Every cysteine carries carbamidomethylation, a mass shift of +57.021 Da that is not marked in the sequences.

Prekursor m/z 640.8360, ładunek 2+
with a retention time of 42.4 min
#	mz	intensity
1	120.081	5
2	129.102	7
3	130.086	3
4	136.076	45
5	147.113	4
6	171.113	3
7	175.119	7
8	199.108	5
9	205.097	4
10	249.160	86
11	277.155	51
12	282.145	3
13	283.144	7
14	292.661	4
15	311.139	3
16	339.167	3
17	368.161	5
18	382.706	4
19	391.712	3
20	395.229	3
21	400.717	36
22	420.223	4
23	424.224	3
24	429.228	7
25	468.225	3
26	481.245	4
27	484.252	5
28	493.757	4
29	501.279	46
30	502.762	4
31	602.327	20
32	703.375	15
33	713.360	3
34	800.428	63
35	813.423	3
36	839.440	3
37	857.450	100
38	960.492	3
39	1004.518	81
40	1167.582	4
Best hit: LYFGPTTPTQR (confidence 0.99)
Calculated mass: 1279.6561 Da; Precursor mass error: +1.1 ppm; Explained intensity: 95%; Bonds covered: 8 of 10; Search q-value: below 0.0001; From protein: DarT domain-containing protein (SMUL_2551, A0AA86DYZ0); Residues: 82-92; Protein's organism: Sulfurospirillum multivorans; Order not shown by the fragments: P8-Q10
Assignments: 857.450 y8, 249.160 a2, 1004.518 y9, 800.428 y7, 277.155 b2, 501.279 y4, 136.076 Imm-Y, 400.717 y7++, 602.327 y5, 703.375 y6, 283.144 int. YF-CO, 429.228 y8++, 175.119 y1, 484.252 y4-NH3, 120.081 Imm-F, 368.161 int. YFG, 199.108 int. PT, 1167.582 y10, 292.661 y5-H2O++, 502.762 y9++, 420.223 y8-H2O++, 493.757 y9-H2O++, 205.097 int. FG, 481.245 b4, 171.113 int. PT-CO, 839.440 y8-H2O, 391.712 y7-H2O++, 311.139 int. YF, 960.492 b9-H2O, 424.224 b3

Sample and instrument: Species in the dataset: Sulfurospirillum multivorans and Sulfurospirillum cavolei NBRC 109482. Recorded for this sample: material: cells; extract: crude extract, short SDS gel cleanup. The protease here was trypsin. Fragment spectra were generated by HCD and measured on Orbitrap Fusion.